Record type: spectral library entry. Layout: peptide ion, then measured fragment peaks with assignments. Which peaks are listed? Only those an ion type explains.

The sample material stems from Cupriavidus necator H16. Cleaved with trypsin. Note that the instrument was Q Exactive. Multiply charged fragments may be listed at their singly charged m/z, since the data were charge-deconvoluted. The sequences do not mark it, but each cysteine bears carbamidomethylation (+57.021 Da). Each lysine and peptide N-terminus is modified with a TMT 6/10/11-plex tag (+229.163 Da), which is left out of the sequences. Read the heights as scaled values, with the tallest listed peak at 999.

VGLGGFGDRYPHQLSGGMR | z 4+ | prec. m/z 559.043
101.072 298 imm. Q
104.054 109 imm. M
110.072 600 imm. H
112.088 140 imm. R-NH3
120.082 686 imm. F
136.077 308 imm. Y
158.094 210 y1-NH3+
175.120 745 y1+
230.172 968 cleaved tag
301.245 119 a1+
329.240 155 b1+
386.262 365 b2+
420.204 228 y4+
499.347 183 b3+
507.237 778 y5+
556.369 229 b4+
613.391 407 b5+
620.321 560 y6+
730.371 106 y7-H2O+
731.353 177 y7-NH3+
748.379 238 y7+
932.504 94 b8+
1060.616 113 a9+
1088.610 999 b9+
1223.678 350 a10+
1251.672 814 b10+
1348.724 191 b11+
1457.792 790 a12+
1473.706 122 y13+
1485.787 679 b12+
1613.845 208 b13+
1734.813 93 y16+
Conf.: 99%

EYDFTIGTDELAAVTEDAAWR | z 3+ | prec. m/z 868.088
102.056 104 imm. E
120.082 526 imm. F
136.077 237 imm. Y
141.067 112 internal GT-H2O
143.119 175 internal IG-CO
158.093 101 y1-NH3+
159.077 89 internal GT
159.093 346 imm. W
171.114 117 internal IG
175.120 480 y1+
217.083 142 internal TD
230.172 470 cleaved tag
245.078 268 internal DE
256.094 227 internal GTD-H2O
274.105 89 internal GTD
344.174 132 y2-NH3+
346.126 133 internal TDE
359.215 123 b1+
361.200 122 y2+
387.189 86 internal IGTD
403.148 114 internal GTDE
432.238 82 y3+
503.274 542 y4+
522.279 81 b2+
618.301 233 y5+
637.305 519 b3+
747.345 201 y6+
784.372 398 b4+
848.391 530 y7+
857.427 100 a5+
885.422 999 b5+
947.460 342 y8+
980.496 358 b6-H2O+
998.504 569 b6+
1018.497 471 y9+
1055.528 290 b7+
1089.534 482 y10+
1156.573 132 b8+
1202.626 89 y11+
1253.589 80 b9-H2O+
1271.599 129 b9+
1382.632 129 b10-H2O+
1400.645 295 b10+
Conf.: 99%

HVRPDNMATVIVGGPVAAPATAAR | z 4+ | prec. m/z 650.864
110.072 131 imm. H
158.093 70 y1-NH3+
175.120 343 y1+
229.131 79 y2-NH3+
230.171 554 cleaved tag
242.151 156 internal VAA
268.167 125 internal PVA
489.280 73 y5+
586.332 723 y6+
657.369 268 y7+
728.404 421 y8+
761.436 88 y17++
827.473 71 y9+
834.479 214 b5+
924.528 128 y10+
1038.571 86 y12+
1079.563 70 b7+
1150.602 182 b8+
1223.654 91 a9+
1233.638 464 b9-H2O+
1251.648 672 b9+
1322.721 172 a10+
1332.706 301 b10-H2O+
1350.716 999 b10+
1463.800 649 b11+
1562.869 162 b12+
1602.853 71 b13-NH3+
1619.891 171 b13+
1676.911 330 b14+
Conf.: 99%

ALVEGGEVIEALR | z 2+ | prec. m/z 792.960
102.056 48 imm. E
112.088 20 imm. R-NH3
158.094 43 y1-NH3+
175.120 211 y1+
187.072 15 internal EG
230.172 326 cleaved tag
243.136 22 internal IE
244.095 13 internal EGG
271.178 22 y2-NH3+
273.214 94 a1+
288.205 23 y2+
301.209 205 b1+
314.173 16 internal IEA
359.242 96 y3+
386.298 42 a2+
414.294 154 b2+
485.367 15 a3+
513.362 89 b3+
601.369 16 y5+
642.405 68 b4+
699.427 16 b5+
700.438 49 y6+
756.449 33 b6+
857.501 15 a7+
885.491 161 b7+
943.524 118 y9+
984.560 133 b8+
1054.554 16 y10-H2O+
1072.566 107 y10+
1097.642 35 b9+
1171.635 96 y11+
1226.686 46 b10+
1284.720 103 y12+
1297.726 30 b11+
1584.923 999 p+
Conf.: 99%

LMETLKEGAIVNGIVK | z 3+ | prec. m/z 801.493
230.172 350 cleaved tag
315.261 48 a1+
343.257 84 b1+
376.278 176 y1+
474.297 34 b2+
475.347 97 y2+
588.430 22 y3+
603.341 44 b3+
645.453 62 y4+
704.388 34 b4+
759.498 94 y5+
817.473 23 b5+
858.565 77 y6+
964.570 20 b14++
971.651 30 y7+
1099.710 39 y9+
1174.738 48 b6+
1228.753 21 y10+
1275.782 27 a7+
1303.776 63 b7+
1360.797 95 b8+
1403.841 80 a9+
1431.834 274 b9+
1544.919 155 b10+
1643.988 74 b11+
1758.033 59 b12+
1800.144 34 y13+
1815.054 95 b13+
2027.201 33 b15+
2060.228 59 y15+
2402.479 999 p+
Conf.: 99%

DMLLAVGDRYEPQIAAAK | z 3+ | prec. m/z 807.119
102.056 21 imm. E
136.076 66 imm. Y
230.172 251 cleaved tag
345.199 98 b1+
376.278 111 y1+
447.314 67 y2+
448.246 23 a2+
476.240 70 b2+
518.352 61 y3+
589.324 77 b3+
589.389 77 y4+
600.838 29 b9++
601.350 31 y9-H2O++
702.408 74 b4+
702.474 36 y5+
773.443 86 b5+
872.514 48 b6+
927.585 96 y7+
1044.563 30 b8+
1183.634 18 b9-NH3+
1375.793 88 y10+
1464.778 61 a11+
1492.770 84 b11+
1646.908 21 y13+
1831.026 50 y15+
1902.005 33 b15+
1944.122 25 y16+
1973.043 33 b16+
2044.067 18 b17+
2075.158 52 y17+
2419.348 999 p+
Conf.: 99%